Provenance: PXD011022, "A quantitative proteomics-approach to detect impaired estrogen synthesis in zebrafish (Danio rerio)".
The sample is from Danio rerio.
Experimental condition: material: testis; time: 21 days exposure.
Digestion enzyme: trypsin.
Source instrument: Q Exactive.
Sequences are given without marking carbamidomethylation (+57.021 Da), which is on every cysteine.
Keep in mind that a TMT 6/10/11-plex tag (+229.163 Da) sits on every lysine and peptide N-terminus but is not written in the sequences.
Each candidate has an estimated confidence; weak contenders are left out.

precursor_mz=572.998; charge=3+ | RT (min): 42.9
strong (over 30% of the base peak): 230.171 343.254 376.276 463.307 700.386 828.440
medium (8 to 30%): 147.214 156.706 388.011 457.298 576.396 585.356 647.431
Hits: {"LNQDQLEALSK": "high"}
Mods: only the fixed ones
Matched intensity: 91%
Backbone bonds with an ion: 9 of 10
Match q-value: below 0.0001
Neutral mass: 1715.972 Da
Residues whose order the peaks leave open: L6-E7
Labelled peaks: 230.171 (cleaved tag), 343.254 (b1), 376.276 (y1), 457.298 (b2), 463.307 (y2), 576.396 (y3), 585.356 (b3), 647.431 (y4), 700.386 (b4), 828.440 (b5)